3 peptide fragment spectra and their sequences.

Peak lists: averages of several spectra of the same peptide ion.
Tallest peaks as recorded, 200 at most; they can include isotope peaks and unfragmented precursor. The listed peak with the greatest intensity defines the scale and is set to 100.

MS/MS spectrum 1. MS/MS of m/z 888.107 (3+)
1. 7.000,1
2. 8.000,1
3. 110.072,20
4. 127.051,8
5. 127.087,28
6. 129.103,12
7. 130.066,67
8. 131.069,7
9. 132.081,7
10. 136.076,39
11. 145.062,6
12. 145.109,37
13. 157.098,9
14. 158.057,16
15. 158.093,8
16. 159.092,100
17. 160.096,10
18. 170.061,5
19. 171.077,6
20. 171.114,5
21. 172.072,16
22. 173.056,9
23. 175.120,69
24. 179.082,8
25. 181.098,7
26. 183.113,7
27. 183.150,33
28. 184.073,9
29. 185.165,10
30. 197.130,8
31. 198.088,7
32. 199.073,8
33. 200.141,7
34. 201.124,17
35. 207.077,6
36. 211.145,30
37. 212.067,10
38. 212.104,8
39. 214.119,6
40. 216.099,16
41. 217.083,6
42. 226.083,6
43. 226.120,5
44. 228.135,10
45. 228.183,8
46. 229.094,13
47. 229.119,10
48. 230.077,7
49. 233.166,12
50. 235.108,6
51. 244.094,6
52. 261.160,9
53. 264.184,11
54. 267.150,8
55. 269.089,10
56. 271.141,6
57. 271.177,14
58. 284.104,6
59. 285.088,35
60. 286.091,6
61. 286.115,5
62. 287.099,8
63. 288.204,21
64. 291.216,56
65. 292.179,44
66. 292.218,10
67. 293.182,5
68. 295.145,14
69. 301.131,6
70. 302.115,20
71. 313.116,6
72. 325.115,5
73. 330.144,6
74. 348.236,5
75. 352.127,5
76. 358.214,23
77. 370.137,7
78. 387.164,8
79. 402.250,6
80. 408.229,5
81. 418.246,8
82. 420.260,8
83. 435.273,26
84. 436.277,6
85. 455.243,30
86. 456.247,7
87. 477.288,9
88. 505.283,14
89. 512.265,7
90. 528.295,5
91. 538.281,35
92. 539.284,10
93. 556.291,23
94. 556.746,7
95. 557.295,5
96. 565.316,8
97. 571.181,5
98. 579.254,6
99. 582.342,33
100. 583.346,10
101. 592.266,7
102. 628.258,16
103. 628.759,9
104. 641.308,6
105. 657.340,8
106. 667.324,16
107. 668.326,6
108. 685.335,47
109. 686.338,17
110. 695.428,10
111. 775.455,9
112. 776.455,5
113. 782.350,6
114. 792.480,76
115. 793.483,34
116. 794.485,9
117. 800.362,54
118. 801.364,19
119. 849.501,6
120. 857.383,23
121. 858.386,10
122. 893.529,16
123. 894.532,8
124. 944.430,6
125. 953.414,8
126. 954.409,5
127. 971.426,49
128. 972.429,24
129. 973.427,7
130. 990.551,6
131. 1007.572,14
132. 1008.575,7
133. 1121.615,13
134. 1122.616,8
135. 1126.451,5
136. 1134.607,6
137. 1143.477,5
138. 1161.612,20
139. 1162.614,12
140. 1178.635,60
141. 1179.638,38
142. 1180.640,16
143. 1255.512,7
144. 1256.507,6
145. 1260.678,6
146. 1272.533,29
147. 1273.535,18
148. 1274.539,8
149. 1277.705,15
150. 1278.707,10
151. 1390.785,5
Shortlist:
1. (itraq4)-FYTEDGNWDLVGNNTPIFFIR (0.99)
PTMs: an iTRAQ 4-plex tag on the N-terminus | Intensity explained: 74%
Peak identities: 129.103 -> int(VG-CO) | 136.076 -> Imm-Y | 145.062 -> int(DG-CO) | 145.109 -> cleaved tag | 157.098 -> int(VG) | 158.093 -> y1-NH3 | 159.092 -> Imm-W | 160.096 -> Imm-W iso1 | 172.072 -> int(GN) | 173.056 -> int(DG) | 175.120 -> y1 | 183.150 -> int(PI-CO) | 198.088 -> int(NT-H2O) | 201.124 -> int(DL-CO) | 211.145 -> int(PI) | 216.099 -> int(NT) | 229.094 -> int(NN) | 229.119 -> int(DL) | 233.166 -> int(IF-CO) | 261.160 -> int(IF) | 264.184 -> a1 | 267.150 -> int(FF-CO) | 271.141 -> int(VGN) | 271.177 -> y2-NH3 | 286.115 -> int(GNN) | 287.099 -> int(DGN) | 288.204 -> y2 | 292.179 -> b1 | 293.182 -> b1 iso1 | 295.145 -> int(FF) | 301.131 -> int(NW) | 302.115 -> int(WD) | 330.144 -> int(NNT) | 358.214 -> int(PIF) | 387.164 -> int(GNNT) | 408.229 -> int(IFF) | 418.246 -> y3-NH3 | 435.273 -> y3 | 436.277 -> y3 iso1 | 455.243 -> b2 | 456.247 -> b2 iso1 | 505.283 -> int(PIFF) | 528.295 -> a3 | 538.281 -> b3-H2O | 539.284 -> b3-H2O iso1 | 556.291 -> b3 | 557.295 -> b3 iso1 | 565.316 -> y4-NH3 | 582.342 -> y4 | 583.346 -> y4 iso1 | 657.340 -> a4 | 667.324 -> b4-H2O | 668.326 -> b4-H2O iso1 | 685.335 -> b4 | 686.338 -> b4 iso1 | 695.428 -> y5 | 775.455 -> y6-NH3 | 776.455 -> y6-NH3 iso1 | 782.350 -> b5-H2O | 792.480 -> y6 | 793.483 -> y6 iso1 | 794.485 -> y6 iso2 | 800.362 -> b5 | 801.364 -> b5 iso1 | 857.383 -> b6 | 858.386 -> b6 iso1 | 893.529 -> y7 | 894.532 -> y7 iso1 | 953.414 -> b7-H2O | 954.409 -> b7-H2O iso1 | 971.426 -> b7 | 972.429 -> b7 iso1 | 973.427 -> b7 iso2 | 990.551 -> y8-NH3 | 1007.572 -> y8 | 1008.575 -> y8 iso1 | 1121.615 -> y9 | 1122.616 -> y9 iso1 | 1161.612 -> y10-NH3 | 1162.614 -> y10-NH3 iso1 | 1178.635 -> y10 | 1179.638 -> y10 iso1 | 1180.640 -> y10 iso2 | 1255.512 -> b9-NH3 | 1256.507 -> b9-NH3 iso1 | 1260.678 -> y11-NH3 | 1272.533 -> b9 | 1273.535 -> b9 iso1 | 1274.539 -> b9 iso2 | 1277.705 -> y11 | 1278.707 -> y11 iso1 | 1390.785 -> y12

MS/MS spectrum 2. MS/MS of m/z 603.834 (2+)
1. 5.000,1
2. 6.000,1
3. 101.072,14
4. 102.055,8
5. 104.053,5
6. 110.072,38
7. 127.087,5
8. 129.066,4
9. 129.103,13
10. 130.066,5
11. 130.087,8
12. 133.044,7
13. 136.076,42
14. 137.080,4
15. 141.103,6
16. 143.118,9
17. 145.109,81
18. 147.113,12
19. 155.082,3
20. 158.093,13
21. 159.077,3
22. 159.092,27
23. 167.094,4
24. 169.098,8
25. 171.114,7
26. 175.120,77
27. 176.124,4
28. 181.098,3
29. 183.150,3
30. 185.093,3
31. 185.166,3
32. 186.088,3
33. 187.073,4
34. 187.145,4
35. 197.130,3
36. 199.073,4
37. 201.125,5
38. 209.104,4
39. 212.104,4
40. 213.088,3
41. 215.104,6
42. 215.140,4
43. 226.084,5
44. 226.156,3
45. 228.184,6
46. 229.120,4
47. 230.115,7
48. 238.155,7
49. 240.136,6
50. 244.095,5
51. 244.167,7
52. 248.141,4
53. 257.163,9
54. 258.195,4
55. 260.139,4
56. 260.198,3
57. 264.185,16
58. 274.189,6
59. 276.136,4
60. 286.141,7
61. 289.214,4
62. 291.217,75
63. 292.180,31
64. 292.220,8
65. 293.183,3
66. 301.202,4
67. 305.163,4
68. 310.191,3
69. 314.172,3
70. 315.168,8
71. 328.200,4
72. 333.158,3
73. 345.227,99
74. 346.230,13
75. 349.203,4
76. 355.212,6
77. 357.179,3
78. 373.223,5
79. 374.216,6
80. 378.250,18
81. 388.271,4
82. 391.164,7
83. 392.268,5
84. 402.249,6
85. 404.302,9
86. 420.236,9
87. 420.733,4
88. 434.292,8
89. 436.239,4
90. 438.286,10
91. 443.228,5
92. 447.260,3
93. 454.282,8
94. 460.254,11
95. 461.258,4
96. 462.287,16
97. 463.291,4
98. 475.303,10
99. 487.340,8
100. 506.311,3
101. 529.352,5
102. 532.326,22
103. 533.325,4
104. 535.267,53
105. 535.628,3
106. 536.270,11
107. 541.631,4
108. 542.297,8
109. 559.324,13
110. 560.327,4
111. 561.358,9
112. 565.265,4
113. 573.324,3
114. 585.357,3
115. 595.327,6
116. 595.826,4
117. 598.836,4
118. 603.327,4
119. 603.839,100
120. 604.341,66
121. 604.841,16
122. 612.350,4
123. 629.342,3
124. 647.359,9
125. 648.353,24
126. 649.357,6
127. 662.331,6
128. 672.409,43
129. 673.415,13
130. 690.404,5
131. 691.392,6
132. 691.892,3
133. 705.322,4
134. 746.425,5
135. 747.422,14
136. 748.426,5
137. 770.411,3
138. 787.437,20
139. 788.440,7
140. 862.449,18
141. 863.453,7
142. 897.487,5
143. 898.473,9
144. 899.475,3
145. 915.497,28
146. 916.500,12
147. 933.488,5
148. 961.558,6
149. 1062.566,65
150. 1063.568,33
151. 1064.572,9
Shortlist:
1. (itraq4)-FQDLVDAVR (0.99)
PTMs: an iTRAQ 4-plex tag on the N-terminus | Intensity explained: 55%
Peak identities: 101.072 -> Imm-Q | 143.118 -> int(AV-CO) | 145.109 -> cleaved tag | 158.093 -> y1-NH3 | 159.077 -> int(DA-CO) | 171.114 -> int(AV) | 175.120 -> y1 | 176.124 -> y1 iso1 | 187.073 -> int(DA) | 201.125 -> int(DL-CO) | 215.104 -> int(VD) | 229.120 -> int(DL) | 244.095 -> int(QD) | 257.163 -> y2-NH3 | 264.185 -> a1 | 274.189 -> y2 | 286.141 -> int(VDA) | 292.180 -> b1 | 293.183 -> b1 iso1 | 328.200 -> y3-NH3 | 345.227 -> y3 | 346.230 -> y3 iso1 | 357.179 -> int(QDL) | 420.236 -> b2 | 443.228 -> y4-NH3 | 460.254 -> y4 | 461.258 -> y4 iso1 | 535.267 -> b3 | 536.270 -> b3 iso1 | 542.297 -> y5-NH3 | 559.324 -> y5 | 560.327 -> y5 iso1 | 595.327 -> precursor-NH3^2 | 595.826 -> precursor-NH3^2 iso1 | 603.839 -> precursor^2 | 604.341 -> precursor^2 iso1 | 604.841 -> precursor^2 iso2 | 648.353 -> b4 | 649.357 -> b4 iso1 | 672.409 -> y6 | 673.415 -> y6 iso1 | 747.422 -> b5 | 748.426 -> b5 iso1 | 770.411 -> y7-NH3 | 787.437 -> y7 | 788.440 -> y7 iso1 | 862.449 -> b6 | 863.453 -> b6 iso1 | 897.487 -> y8-H2O | 898.473 -> y8-NH3 | 899.475 -> y8-NH3 iso1 | 915.497 -> y8 | 916.500 -> y8 iso1 | 933.488 -> b7

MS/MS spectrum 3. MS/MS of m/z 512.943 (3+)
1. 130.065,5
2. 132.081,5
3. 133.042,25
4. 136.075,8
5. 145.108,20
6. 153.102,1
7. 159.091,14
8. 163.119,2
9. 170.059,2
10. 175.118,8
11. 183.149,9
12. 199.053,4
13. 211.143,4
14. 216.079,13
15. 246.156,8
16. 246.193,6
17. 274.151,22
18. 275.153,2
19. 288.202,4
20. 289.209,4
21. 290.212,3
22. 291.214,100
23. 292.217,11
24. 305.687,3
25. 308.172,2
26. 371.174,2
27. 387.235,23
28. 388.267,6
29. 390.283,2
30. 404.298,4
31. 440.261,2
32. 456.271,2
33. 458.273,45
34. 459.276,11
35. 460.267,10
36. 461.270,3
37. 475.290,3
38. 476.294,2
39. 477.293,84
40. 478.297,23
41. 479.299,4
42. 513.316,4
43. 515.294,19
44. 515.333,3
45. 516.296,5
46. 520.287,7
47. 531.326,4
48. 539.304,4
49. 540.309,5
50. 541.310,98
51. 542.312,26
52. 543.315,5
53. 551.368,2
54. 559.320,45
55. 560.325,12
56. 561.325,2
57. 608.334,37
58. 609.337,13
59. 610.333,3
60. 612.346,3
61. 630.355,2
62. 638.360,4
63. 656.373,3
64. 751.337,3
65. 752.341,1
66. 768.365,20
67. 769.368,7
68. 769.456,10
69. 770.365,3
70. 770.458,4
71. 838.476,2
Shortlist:
1. (itraq4)-ELATPLC(cam)MWK(itraq4) (0.99)
PTMs: an iTRAQ 4-plex tag on the N-terminus, carbamidomethylation on C7 and an iTRAQ 4-plex tag on K10 | Intensity explained: 83%
Peak identities: 133.042 -> Imm-C(cam) | 145.108 -> cleaved tag | 159.091 -> Imm-W | 183.149 -> int(PL-CO) | 211.143 -> int(PL) | 246.156 -> a1 | 274.151 -> b1 | 275.153 -> b1 iso1 | 291.214 -> y1 | 292.217 -> y1 iso1 | 371.174 -> int(PLC(cam)) | 387.235 -> b2 | 440.261 -> b3-H2O | 458.273 -> b3 | 459.276 -> y2-H2O | 460.267 -> y2-NH3 | 461.270 -> y2-NH3 iso1 | 477.293 -> y2 | 478.297 -> y2 iso1 | 479.299 -> y2 iso2 | 531.326 -> a4 | 541.310 -> b4-H2O | 542.312 -> b4-H2O iso1 | 543.315 -> b4-H2O iso2 | 559.320 -> b4 | 560.325 -> b4 iso1 | 561.325 -> b4 iso2 | 608.334 -> y3 | 609.337 -> y3 iso1 | 610.333 -> y3 iso2 | 638.360 -> b5-H2O | 656.373 -> b5 | 751.337 -> y4-NH3 | 752.341 -> y4-NH3 iso1 | 768.365 -> y4 | 769.368 -> y4 iso1 | 769.456 -> b6 | 770.365 -> y4 iso2 | 770.458 -> b6 iso1

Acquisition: Sample species: Plasmodium falciparum. Tandem mass spectra were obtained by HCD.